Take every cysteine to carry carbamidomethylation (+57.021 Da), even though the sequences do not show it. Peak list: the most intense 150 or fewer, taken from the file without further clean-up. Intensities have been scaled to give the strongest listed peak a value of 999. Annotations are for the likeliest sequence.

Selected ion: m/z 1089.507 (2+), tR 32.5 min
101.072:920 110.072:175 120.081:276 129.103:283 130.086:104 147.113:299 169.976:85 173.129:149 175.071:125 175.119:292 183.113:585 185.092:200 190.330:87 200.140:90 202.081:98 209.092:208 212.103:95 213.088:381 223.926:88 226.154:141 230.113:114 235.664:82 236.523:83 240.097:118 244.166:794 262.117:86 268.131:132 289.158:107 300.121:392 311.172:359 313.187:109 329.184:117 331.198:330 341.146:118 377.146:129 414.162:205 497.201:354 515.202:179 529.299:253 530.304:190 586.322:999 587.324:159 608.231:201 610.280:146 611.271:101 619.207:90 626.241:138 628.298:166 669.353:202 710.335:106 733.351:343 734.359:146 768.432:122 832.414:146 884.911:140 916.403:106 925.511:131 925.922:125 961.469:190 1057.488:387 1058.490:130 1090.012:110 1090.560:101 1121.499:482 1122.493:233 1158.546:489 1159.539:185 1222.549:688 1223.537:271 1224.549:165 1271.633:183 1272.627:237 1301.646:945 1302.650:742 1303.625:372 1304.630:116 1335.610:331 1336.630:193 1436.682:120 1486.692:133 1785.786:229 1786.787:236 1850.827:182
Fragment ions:
147.113 y1 +K
244.166 y2 +P
331.198 y3 +S
1850.827 y17
200.140 b2 +KA
129.103 y1-H2O
130.086 y1-NH3
226.154 y2-H2O
313.187 y3-H2O
183.113 b2-NH3
311.172 b3-NH3
101.072 imm Q
Peptide: KAQAVSEEEEEEEGKSSSPK (90%)
Chemical formula: C88H144N24O40
Cleavages seen: 5 of 19
Neutral mass: 2176.999 Da

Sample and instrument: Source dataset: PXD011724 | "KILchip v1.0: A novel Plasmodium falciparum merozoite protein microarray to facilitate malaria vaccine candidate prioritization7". Recorded for this sample: organism: Plasmodium falciparum; strain: 3D7; material: purified recombinant protein; extract: in-solution trypsin/Lys-C digest. Protease for the digest: trypsin. The measurements were made on Q Exactive.